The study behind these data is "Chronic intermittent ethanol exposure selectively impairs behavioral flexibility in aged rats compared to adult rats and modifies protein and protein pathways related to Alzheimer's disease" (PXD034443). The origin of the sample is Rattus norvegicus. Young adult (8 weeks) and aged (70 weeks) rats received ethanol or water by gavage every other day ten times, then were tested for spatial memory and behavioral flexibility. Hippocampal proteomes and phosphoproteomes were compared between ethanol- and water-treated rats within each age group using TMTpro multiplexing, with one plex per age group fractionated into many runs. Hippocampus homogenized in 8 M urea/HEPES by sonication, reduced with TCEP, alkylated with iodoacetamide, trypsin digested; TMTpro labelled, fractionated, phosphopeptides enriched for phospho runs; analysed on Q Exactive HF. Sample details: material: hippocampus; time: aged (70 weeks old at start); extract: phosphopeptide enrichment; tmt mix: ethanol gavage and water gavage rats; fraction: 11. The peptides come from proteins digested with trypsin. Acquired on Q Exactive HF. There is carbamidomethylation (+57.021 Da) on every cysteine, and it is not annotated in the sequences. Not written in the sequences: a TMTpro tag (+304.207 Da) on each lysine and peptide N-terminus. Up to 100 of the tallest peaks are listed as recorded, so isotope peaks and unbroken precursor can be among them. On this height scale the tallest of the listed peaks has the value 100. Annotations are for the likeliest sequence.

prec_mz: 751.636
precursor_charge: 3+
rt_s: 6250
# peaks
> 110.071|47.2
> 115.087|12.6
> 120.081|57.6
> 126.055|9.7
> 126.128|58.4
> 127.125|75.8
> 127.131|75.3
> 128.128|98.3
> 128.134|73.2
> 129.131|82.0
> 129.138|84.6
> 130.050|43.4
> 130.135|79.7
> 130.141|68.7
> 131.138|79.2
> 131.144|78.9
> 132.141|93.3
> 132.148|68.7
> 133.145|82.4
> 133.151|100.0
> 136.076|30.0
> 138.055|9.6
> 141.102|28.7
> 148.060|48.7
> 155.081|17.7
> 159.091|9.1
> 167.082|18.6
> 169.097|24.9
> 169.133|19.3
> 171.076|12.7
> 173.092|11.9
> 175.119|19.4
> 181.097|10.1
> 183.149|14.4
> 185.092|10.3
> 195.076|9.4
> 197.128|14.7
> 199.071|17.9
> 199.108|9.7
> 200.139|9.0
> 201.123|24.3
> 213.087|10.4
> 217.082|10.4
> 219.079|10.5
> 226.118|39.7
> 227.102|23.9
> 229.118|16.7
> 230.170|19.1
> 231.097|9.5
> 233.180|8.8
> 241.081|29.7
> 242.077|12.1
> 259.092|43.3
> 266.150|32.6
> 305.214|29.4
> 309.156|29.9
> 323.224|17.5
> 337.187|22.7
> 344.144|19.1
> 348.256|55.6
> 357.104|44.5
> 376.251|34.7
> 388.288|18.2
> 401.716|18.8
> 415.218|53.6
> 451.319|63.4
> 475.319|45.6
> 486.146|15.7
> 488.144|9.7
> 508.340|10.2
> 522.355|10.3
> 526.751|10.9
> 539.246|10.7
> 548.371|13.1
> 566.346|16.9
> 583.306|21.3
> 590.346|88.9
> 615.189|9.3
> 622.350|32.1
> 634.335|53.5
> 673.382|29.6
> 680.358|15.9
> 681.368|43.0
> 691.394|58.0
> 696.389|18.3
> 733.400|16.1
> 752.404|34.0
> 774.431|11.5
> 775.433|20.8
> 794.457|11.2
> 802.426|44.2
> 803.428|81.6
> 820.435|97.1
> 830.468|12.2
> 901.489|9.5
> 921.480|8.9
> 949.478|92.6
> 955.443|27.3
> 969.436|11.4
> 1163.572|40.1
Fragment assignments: 133.151 is tag reporter, 128.128 is tag reporter, 820.435 is b5, 132.141 is tag reporter, 949.478 is b6, 590.346 is b3, 129.138 is tag reporter, 133.145 is tag reporter, 129.131 is tag reporter, 130.135 is tag reporter, 131.138 is tag reporter, 131.144 is tag reporter, 127.125 is tag reporter, 127.131 is tag reporter, 128.134 is tag reporter, 130.141 is tag reporter, 132.148 is tag reporter, 126.128 is tag reporter, 691.394 is b4, 348.256 is a1, 148.060 is y1, 475.319 is b2, 802.426 is b5-H2O, 130.050 is y1-H2O, 259.092 is y2-H2O, 1163.572 is b8, 376.251 is b1, 673.382 is b4-H2O, 305.214 is tag ion, 344.144 is EVD internal, 921.480 is a6
Ranking: {"AVDTEEVDIDMDS(ph)GDEE": "almost certain, 99%"}
Molecular formula: C81[13C]7H139N18[15N]2O44PS | Order not fixed by the main ion series: V7-D8, I9-E16